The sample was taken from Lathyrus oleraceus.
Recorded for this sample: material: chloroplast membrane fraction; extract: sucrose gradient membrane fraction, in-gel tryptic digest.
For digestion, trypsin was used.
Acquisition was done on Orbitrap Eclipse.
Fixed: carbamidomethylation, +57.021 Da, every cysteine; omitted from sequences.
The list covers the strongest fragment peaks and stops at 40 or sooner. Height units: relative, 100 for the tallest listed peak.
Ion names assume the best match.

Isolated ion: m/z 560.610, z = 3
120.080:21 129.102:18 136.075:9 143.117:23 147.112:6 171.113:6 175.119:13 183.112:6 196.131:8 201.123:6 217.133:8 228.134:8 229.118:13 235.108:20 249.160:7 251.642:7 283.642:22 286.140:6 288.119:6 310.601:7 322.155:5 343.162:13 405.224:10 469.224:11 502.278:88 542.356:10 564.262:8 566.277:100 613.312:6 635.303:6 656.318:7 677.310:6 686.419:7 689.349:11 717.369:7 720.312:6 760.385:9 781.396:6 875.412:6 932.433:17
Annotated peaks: 147.112 (y1+); 689.349 (y6+); 760.385 (y7+); 875.412 (y8+); 932.433 (y9+); 564.262 (b5+); 635.303 (b6+); 129.102 (y1-H2O+); 249.160 (a2+); 136.075 (Y immonium)
Best hit: YLSEAALGDANEDAIK
Match probability: 0.90
Competing matches: none
Calculated mass: 1678.8050 Da | Intensity explained: 18% | Backbone bonds with an ion: 7 of 15 | Neutral mass: 1678.808 Da | Order not shown by the fragments: Y1-A5, N11-I15